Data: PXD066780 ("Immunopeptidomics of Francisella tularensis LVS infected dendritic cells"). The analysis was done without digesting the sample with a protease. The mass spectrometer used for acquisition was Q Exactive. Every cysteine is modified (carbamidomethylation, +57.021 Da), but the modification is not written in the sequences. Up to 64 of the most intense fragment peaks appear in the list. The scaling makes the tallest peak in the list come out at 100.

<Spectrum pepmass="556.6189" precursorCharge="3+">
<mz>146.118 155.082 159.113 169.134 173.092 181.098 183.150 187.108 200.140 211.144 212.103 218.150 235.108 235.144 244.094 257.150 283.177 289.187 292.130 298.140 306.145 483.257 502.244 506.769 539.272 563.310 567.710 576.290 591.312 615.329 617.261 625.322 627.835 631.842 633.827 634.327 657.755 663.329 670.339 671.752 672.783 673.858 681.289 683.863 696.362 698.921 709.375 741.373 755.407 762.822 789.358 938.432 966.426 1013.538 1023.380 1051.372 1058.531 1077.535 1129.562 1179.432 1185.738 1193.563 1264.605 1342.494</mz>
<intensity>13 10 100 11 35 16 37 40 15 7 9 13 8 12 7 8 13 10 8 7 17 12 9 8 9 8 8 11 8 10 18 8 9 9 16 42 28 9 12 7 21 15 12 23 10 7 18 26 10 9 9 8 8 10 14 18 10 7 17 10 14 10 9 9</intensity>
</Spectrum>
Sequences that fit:
#1 SVAAYVSARTM[Oxidation]PEAKA	0.90
Formula: C71H118N20O24S
Intensity explained: 32%
Bond coverage: 5 of 15
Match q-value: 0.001
Protein match: Insulin receptor (Insr, P15208)
Protein positions: 825-840
Order not fixed by the main ion series: S1-V2, Y5-V6, S7-E13, K15-A16
Peak annotations: {"a2": 159.11, "b2": 187.11, "y2-H2O": 200.14, "y2": 218.15, "y3": 289.19, "int(PEA)": 298.14, "int(AAY)": 306.15, "int(RTM[Oxidation]P)": 502.24, "y10²⁺": 539.27, "b6": 591.31, "y12²⁺": 670.34, "y14-CH4SO²⁺": 709.38, "y14²⁺": 741.37, "y10-CH4SO": 1013.54, "y10": 1077.54}